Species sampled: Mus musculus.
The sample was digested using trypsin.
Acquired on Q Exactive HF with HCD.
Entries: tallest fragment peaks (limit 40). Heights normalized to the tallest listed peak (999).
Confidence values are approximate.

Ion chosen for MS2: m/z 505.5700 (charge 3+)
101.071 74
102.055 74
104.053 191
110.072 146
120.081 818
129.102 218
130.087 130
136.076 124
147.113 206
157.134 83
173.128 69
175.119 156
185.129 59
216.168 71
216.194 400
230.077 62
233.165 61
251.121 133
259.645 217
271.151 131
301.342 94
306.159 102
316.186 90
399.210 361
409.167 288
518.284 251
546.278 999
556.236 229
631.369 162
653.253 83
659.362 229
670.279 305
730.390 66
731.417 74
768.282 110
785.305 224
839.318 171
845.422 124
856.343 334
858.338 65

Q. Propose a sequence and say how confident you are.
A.
1) NRQFIADNFCMR	confident, 99%

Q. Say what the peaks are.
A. 546.28 b4, 120.08 imm. F, 399.21 b3, 856.34 y7, 670.28 y5, 409.17 y3, 518.28 a4, 659.36 b5, 556.24 y4, 785.31 y6, 104.05 imm. M, 839.32 y7-NH3, 631.37 a5, 175.12 y1, 271.15 b2, 845.42 b7, 768.28 y6-NH3, 306.16 y2, 653.25 y5-NH3, 157.13 int. IA-CO, 101.07 imm. Q, 230.08 int. DN, 185.13 int. IA

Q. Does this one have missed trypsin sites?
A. 1, on the C-terminal side of R2.

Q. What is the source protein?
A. Syntaxin-binding protein 5-like (Stxbp5l, Q5DQR4), residues 697 to 708.

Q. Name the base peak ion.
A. At m/z 546.278: b4, corresponding to the first 4 residues (NRQF), charge 1+.